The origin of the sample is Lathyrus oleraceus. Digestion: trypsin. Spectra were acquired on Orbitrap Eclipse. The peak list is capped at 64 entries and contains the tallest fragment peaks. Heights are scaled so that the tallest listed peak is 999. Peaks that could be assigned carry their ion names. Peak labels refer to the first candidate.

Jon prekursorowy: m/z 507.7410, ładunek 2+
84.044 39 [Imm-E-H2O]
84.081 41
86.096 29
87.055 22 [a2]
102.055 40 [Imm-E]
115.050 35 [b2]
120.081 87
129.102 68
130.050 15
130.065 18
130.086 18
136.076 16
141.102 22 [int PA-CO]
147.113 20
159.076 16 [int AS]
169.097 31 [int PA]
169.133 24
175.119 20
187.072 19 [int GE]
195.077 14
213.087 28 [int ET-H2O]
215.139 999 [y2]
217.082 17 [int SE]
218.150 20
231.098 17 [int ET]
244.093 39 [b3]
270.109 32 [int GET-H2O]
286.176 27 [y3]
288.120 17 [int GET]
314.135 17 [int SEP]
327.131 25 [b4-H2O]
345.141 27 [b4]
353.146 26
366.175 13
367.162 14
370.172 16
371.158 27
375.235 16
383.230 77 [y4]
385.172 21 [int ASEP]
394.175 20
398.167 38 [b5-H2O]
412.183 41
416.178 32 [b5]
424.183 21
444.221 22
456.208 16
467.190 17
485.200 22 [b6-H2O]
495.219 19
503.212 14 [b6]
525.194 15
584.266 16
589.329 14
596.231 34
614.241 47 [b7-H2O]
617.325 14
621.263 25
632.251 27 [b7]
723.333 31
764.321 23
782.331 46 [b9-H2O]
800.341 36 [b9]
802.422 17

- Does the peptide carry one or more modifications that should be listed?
  No reportable modification.

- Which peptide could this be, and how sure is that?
  GGETASEPAPV
Assignment confidence: 0.99
Close rivals: none in contention